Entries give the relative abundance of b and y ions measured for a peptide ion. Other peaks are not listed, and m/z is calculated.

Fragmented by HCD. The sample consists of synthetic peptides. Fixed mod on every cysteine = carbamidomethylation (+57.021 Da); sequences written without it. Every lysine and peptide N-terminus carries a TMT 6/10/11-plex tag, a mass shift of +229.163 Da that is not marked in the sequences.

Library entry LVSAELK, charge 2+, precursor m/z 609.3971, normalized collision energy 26
343.2543 100 b1
376.2757 53 y1
442.3227 78 b2
489.3598 53 y2
529.3547 23 b3
600.3918 43 b4
618.4024 33 y3
689.4395 25 y4
729.4344 47 b5
776.4716 90 y5
842.5185 29 b6
875.5400 89 y6

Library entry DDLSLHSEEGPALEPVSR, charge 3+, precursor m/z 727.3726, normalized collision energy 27
175.1190 6 y1
262.1510 4 y2
345.1971 2 b1
434.7480 15 y8^2
455.7452 68 b6^2
458.2722 42 y4
460.2241 13 b2
463.2587 1 y9^2
499.2612 50 b7^2
563.7825 49 b8^2
573.3082 4 b3
587.3148 19 y5
628.3038 100 b9^2
635.8173 2 y12^2
656.8146 81 b10^2
660.3402 16 b4
700.3988 15 y6
704.3468 30 y13^2
705.3409 13 b11^2
740.8595 28 b12^2
760.8888 3 y14^2
771.4359 6 y7
773.4243 57 b5
797.4016 11 b13^2
860.9468 5 y16^2
861.9229 24 b14^2
868.4887 44 y8
910.4832 8 b6
925.5101 53 y9
959.9834 2 b16^2
997.5152 1 b7
1054.5527 19 y10
1183.5953 11 y11
1255.6003 1 b9
1270.6273 21 y12
1312.6218 3 b10
1407.6863 1 y13

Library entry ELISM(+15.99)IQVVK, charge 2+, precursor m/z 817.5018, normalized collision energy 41
359.2128 100 b1
376.2757 57 y1
472.2969 88 b2
475.3441 36 y2
574.4125 21 y3
585.3809 51 b3
672.4130 40 b4
702.4711 17 y4
815.5552 10 y5
819.4484 7 b5
932.5324 3 b6
1060.5909 2 b7

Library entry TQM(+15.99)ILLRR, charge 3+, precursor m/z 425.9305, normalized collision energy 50
175.1190 100 y1
222.6557 2 y3^2
279.1977 3 y4^2
331.2201 61 y2
335.7398 2 y5^2
444.3041 4 y3
459.2765 59 b2
557.3882 4 y4
606.3119 1 b3

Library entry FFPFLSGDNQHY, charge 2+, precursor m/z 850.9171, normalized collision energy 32
319.1401 100 y2
377.2386 57 b1
447.1987 4 y3
524.3070 95 b2
561.2416 16 y4
589.2673 1 y10^2
621.3598 5 b3
676.2686 3 y5
733.2900 9 y6
760.3802 36 b11^2
768.4282 49 b4
820.3220 14 y7
881.5123 51 b5
933.4061 7 y8
968.5443 20 b6
1025.5658 7 b7
1080.4745 3 y9
1140.5928 34 b8
1177.5272 21 y10
1254.6356 30 b9
1324.5957 9 y11
1382.6942 63 b10

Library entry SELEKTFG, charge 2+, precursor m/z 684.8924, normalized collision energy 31
317.2022 30 b1
446.2448 83 b2
523.3184 63 b5^2
559.3289 42 b3
573.8422 85 b6^2
647.3764 100 b7^2
681.4133 73 y4
688.3715 81 b4
810.4559 49 y5
923.5400 75 y6
1045.6294 7 b5
1052.5825 49 y7

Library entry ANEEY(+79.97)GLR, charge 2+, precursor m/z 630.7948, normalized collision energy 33
175.1190 100 y1
288.2030 6 y2
301.2073 21 b1
345.2245 8 y3
415.2502 10 b2
544.2928 22 b3
588.2542 24 y4
673.3354 35 b4
717.2968 15 y5
916.3651 15 b5
960.3823 13 y7
973.3865 41 b6
1086.4706 33 b7

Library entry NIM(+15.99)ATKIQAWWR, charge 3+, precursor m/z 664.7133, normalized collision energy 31
175.1190 100 y1
608.8613 50 y7^2
659.3851 100 y8^2
723.4312 100 b9^2
816.4708 100 b10^2
909.5105 50 b11^2

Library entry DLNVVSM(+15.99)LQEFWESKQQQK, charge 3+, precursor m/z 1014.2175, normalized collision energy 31
345.1971 50 b1
376.2757 100 y1
572.3242 50 b3
602.8743 100 y6^2
671.3926 100 b4
760.4515 100 y4
770.4610 100 b5
833.9695 50 y9^2
1004.5284 50 b7
1136.0958 50 y14^2

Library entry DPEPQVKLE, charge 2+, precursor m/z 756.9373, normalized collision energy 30
345.1971 100 b1
442.2499 2 b2
471.7947 9 y6^2
571.2925 21 b3
584.8424 3 y8^2
618.4024 10 y3
626.8687 23 b7^2
683.4108 19 b8^2
717.4708 4 y4
796.4039 3 b5
895.4723 3 b6
942.5822 17 y6
1168.6775 21 y8